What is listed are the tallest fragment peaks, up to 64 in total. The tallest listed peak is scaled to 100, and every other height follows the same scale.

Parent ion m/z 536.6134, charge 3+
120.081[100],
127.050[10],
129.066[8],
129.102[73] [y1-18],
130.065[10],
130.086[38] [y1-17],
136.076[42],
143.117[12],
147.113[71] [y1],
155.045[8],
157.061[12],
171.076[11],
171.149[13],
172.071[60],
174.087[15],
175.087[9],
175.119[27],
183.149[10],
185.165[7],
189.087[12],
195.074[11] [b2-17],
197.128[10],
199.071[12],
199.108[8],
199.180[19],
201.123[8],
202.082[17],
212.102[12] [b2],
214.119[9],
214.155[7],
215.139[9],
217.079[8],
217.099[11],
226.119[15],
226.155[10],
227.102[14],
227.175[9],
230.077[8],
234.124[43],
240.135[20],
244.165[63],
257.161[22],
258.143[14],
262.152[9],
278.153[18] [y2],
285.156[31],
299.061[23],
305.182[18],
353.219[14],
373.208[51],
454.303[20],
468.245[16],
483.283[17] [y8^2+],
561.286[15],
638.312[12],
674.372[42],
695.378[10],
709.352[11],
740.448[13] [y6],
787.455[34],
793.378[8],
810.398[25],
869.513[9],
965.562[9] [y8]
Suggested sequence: NPNTSEPQHLLVMK
How sure: good
Modifications: none | Explained intensity: 20% | Species: Homo sapiens | Neutral mass: 1606.818 Da | Order not shown by the fragments: N1-P2, N3-E6, P7-Q8, H9-V12

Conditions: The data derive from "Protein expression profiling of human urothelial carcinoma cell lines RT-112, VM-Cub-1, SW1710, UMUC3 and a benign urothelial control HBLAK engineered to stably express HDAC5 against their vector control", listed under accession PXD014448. The sample was prepared from Homo sapiens. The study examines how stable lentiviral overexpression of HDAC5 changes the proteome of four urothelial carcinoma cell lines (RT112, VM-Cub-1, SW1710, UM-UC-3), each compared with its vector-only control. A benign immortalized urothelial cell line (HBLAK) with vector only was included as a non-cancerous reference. Recorded for this sample: strain: HBLAK; material: cultured cells; genotype: empty vector control; health: benign urothelial; medium: CnT-Prime epithelial culture medium. The digest was prepared with trypsin. Spectra were acquired by HCD fragmentation; the instrument was Q Exactive.